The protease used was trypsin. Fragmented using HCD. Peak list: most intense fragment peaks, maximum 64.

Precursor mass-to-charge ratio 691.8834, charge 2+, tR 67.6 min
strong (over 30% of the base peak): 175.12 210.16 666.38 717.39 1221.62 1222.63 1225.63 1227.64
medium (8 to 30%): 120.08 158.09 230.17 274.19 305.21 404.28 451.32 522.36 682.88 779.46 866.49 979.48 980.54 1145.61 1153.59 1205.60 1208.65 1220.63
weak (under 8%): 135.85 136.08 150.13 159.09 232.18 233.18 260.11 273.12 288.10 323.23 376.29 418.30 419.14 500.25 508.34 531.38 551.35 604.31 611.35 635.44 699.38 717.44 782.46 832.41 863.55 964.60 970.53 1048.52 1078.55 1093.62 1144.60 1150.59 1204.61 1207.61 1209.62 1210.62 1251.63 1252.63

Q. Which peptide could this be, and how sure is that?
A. (+304.21)-VFDISNLDR, near certain

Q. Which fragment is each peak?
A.
717.39	y(6)
175.12	y(1)
666.38	b(3)
979.48	y(8)
1208.65	b(8)
404.28	b(1)
158.09	y(1)-NH3
980.54	b(6)
682.88	parent-H2O(2+)
779.46	b(4)
120.08	imm F
866.49	b(5)
305.21	whole tag
376.29	a(1)
832.41	y(7)
273.12	y(2)-NH3
604.31	y(5)
551.35	b(2)
1093.62	b(7)
699.38	y(6)-H2O
500.25	y(4)-NH3